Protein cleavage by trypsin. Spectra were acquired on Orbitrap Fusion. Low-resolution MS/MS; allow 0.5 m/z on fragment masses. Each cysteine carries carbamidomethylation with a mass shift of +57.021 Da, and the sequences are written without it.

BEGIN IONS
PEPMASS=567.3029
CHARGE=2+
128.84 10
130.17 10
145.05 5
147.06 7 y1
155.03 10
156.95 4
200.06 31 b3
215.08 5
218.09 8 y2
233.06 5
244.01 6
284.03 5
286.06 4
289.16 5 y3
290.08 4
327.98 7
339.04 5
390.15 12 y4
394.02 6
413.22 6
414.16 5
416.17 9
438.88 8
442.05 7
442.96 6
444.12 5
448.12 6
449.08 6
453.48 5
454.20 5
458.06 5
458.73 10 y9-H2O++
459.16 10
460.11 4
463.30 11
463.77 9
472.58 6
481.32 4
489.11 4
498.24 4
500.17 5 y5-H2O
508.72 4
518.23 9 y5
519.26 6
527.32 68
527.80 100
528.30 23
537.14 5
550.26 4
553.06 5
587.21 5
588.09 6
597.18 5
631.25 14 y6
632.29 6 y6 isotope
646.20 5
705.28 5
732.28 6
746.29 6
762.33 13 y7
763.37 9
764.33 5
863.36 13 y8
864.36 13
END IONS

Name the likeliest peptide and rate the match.
AGAATMLQTAAK - 99%

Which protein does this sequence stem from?
von Willebrand factor, type A (Tery_1244, Q116I2), residues 357 to 368.

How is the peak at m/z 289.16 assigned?
m/z 289.16 is assigned as y3, that is, the last 3 residues (AAK), charge 1+.

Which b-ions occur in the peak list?
b3.